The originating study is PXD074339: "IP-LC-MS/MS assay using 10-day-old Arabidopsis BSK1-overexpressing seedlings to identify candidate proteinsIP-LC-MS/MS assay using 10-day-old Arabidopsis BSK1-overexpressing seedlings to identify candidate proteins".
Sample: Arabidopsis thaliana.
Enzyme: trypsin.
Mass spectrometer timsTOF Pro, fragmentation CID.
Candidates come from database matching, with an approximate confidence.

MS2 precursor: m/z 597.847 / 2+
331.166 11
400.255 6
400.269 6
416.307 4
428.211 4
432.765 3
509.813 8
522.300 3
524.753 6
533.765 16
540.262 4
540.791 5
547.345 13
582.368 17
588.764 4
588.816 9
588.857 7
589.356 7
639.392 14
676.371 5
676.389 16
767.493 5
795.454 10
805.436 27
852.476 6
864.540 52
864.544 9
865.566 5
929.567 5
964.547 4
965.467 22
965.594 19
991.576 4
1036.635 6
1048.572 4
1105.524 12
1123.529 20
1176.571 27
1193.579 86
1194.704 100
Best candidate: SAATPKPAAPVK[+57.0215]
Estimated confidence: tentative, 40%
Other possibilities: SAATPK[+57.0215]PAAPVK (doubtful, 25%)
Measured neutral mass: 1193.679 Da
Assigned peaks under the best match: 331.166: b4 | 400.255: y3 | 428.211: b5 | 432.765: y8^2+ | 509.813: y10-H2O^2+ | 588.857: precursor-H2O^2+ | 589.356: precursor-H2O^2+ isotope | 639.392: y6 | 767.493: y7 | 795.454: b9 | 864.540: y8 | 965.594: y9 | 991.576: b11 | 1036.635: y10 | 1194.704: precursor